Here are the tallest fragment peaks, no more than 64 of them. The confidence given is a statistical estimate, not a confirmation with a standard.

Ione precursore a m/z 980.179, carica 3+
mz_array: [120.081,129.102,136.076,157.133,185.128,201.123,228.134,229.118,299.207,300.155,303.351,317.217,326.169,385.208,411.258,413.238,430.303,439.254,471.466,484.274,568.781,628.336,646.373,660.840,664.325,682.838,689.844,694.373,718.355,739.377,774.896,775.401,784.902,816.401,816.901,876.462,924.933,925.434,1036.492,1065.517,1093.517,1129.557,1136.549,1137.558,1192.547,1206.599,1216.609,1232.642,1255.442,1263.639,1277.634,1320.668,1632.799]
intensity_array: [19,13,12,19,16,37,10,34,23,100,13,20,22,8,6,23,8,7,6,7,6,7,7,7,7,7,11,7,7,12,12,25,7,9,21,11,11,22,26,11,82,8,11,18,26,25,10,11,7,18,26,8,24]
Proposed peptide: DIALPVLHM(ox)PQM(ox)VALALGC(cam)TESEIGLK (confidence 0.99)
PTMs: oxidation on M9, oxidation on M12 and carbamidomethylation on C19
Elemental formula: C128H216N32O40S3
Monoisotopic mass: 2937.5014 Da
Matched intensity: 58%
Cleavages seen: 14 of 26
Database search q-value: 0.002
Neutral mass: 2937.515 Da
Order not shown by the fragments: D1-I2, P5-M12, T20-E21, S22-E23, G25-K27
Peak labels:
m/z 300.16: b3
m/z 1093.52: y10
m/z 201.12: a2
m/z 229.12: b2
m/z 1036.49: y9
m/z 1277.63: y12
m/z 1206.60: y11
m/z 299.21: y3-H2O
m/z 413.24: b4
m/z 317.22: y3
m/z 157.13: int. IA-CO
m/z 1263.64: y23(2+)
m/z 185.13: int. IA
m/z 129.10: y1-H2O
m/z 774.90: b14(2+)
m/z 739.38: b13(2+)
m/z 689.84: b12(2+)
m/z 876.46: y8
m/z 430.30: y4
m/z 646.37: y6

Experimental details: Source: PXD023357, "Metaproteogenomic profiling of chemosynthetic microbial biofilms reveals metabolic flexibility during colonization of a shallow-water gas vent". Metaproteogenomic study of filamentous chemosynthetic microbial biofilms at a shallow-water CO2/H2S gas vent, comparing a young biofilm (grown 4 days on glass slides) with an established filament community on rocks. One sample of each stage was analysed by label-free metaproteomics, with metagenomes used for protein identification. Experimental condition: organism: microbial mat metagenome (Epsilon- and Gammaproteobacteria); material: filamentous microbial biofilm; setting: shallow-water marine gas vent, about 3 m depth; extract: total protein, Laemmli buffer and urea, in-gel trypsin digest; method: label-free nanoLC-MS/MS, C18, Q Exactive HF, data-dependent acquisition. Protease for the digest: trypsin.